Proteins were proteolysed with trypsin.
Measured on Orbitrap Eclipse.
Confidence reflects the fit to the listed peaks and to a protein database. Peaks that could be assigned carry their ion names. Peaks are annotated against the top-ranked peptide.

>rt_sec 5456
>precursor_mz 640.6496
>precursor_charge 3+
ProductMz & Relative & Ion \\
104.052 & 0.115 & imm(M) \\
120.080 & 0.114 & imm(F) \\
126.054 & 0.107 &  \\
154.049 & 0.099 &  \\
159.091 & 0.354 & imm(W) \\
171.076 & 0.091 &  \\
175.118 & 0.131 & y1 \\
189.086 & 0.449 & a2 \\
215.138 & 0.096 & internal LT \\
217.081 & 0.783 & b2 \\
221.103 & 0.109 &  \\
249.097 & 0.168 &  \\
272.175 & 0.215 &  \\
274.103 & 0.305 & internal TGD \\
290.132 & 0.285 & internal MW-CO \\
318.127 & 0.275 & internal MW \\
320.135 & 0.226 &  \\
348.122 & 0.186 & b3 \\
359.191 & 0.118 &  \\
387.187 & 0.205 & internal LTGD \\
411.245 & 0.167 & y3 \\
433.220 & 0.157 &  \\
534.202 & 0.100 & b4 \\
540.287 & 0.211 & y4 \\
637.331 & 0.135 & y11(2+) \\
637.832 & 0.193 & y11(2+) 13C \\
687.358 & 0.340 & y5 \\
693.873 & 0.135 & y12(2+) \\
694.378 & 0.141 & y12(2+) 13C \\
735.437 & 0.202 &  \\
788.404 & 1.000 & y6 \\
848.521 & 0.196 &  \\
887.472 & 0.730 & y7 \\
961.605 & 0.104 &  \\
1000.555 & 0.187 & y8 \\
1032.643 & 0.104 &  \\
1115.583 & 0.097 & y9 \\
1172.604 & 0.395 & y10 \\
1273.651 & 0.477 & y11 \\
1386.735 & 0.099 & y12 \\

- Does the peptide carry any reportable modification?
  The answer is no.

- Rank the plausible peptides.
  {"SEMWLTGDIVTFEHVR": "high, 99%"}

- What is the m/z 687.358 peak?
  Identity of m/z 687.358: y5 - the last 5 residues (FEHVR), charge 1+.

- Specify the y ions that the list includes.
  y1, y3, y4, y5, y6, y7, y8, y9, y10, y11 and y12.

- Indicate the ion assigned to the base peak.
  m/z 788.404 is due to y6, that is, the last 6 residues (TFEHVR), charge 1+.